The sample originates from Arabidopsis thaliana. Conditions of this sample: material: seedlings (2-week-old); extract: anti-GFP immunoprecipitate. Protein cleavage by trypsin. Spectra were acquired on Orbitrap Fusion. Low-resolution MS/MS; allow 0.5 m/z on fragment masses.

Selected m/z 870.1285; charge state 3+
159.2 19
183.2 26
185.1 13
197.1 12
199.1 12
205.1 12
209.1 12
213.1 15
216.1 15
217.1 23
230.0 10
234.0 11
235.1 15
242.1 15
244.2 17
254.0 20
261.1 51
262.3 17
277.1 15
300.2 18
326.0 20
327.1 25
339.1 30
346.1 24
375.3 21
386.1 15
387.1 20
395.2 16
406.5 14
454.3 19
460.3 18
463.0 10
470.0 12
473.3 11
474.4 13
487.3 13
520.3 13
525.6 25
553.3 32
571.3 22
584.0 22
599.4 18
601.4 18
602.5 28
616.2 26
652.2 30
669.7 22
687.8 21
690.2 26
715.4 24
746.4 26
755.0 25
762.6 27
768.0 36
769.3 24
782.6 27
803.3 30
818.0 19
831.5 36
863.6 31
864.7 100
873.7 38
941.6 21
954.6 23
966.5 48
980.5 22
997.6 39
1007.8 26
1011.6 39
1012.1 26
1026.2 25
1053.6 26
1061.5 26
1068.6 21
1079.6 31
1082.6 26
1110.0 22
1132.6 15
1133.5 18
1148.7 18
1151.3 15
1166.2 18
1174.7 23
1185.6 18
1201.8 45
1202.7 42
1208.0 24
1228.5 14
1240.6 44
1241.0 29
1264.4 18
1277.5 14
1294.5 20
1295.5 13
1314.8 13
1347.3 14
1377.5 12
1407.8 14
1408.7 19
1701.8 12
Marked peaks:
261.1 y_2
966.5 b_8
1201.8 y_10
1240.6 y_21 2+
1202.7 y_10 iso1
1011.6 y_17 2+
873.7 y_7
1079.6 b_9
803.3 b_7 or b_14-H2O 2+
1061.5 b_18 2+ or b_9-H2O
1082.6 y_9-H2O
755.0 b_13 2+
1174.7 b_20 2+
584.0 b_10 2+
1068.6 y_18 2+
599.4 y_5-NH3
1148.7 b_10-H2O
601.4 y_10 2+
244.2 y_2-NH3 or y_4 2+
1132.6 y_19 2+
216.1 b_2
1407.8 b_12
1314.8 y_11
474.4 b_4
487.3 y_4
199.1 b_2-NH3
Candidate: KSEEISEYLSQITNLKEEIINK (secure)
Elemental formula: C114H190N28O41
Matched intensity: 30%
Cleavages seen: 14 of 21
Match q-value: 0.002
Measured neutral mass: 2607.364 Da